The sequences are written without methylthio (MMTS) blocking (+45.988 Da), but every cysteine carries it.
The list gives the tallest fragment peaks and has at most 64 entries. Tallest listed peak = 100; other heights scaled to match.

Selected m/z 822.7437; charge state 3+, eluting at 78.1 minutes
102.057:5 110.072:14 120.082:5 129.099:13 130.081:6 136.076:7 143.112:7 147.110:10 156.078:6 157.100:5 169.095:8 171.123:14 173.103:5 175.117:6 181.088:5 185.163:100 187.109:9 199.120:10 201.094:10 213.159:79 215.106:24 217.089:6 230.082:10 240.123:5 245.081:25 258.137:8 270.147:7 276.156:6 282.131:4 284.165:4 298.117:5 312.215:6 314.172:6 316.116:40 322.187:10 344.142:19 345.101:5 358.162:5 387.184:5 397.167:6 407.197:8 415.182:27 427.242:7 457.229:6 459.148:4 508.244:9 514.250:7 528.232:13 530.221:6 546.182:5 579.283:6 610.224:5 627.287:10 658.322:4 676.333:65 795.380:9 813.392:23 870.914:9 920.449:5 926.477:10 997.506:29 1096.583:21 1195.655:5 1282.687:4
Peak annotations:
147.110	y1 +K
276.156	y2 +E
407.197	y3 +M
508.244	y4 +T
579.283	y5 +A
676.333	y6 +P
813.392	y7 +H
926.477	y8 +L
997.506	y9 +A
1096.583	y10 +V
1195.655	y11 +V
1282.687	y12 +S
870.914	y16²⁺
920.449	y17²⁺ +V
213.159	b2 +LV
658.322	y6-H2O
795.380	y7-H2O
185.163	a2
187.109	SV internal
270.147	PAT internal
314.172	VVD internal
316.116	DEA internal
322.187	ALH internal
344.142	VDE internal
415.182	VDEA internal
459.148	NDDN internal
110.072	immonium H
Sequences that fit:
1. LVVDEAVNDDNSVVALHPATMEK [99%]
Chemical formula: C105H172N28O38S
Precursor mass error: -0.6 ppm
Explained intensity: 65%
Cleavages seen: 15 of 22
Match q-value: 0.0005
Protein: Cell division cycle protein 48 homolog (KY290_030315, A0ABQ7UN95)
Position in protein: 31-53
Measured neutral mass: 2465.209 Da

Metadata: The sample was taken from Solanum tuberosum. Sample conditions: material: tuber tissue. Protease used: trypsin. Recorded on Q Exactive.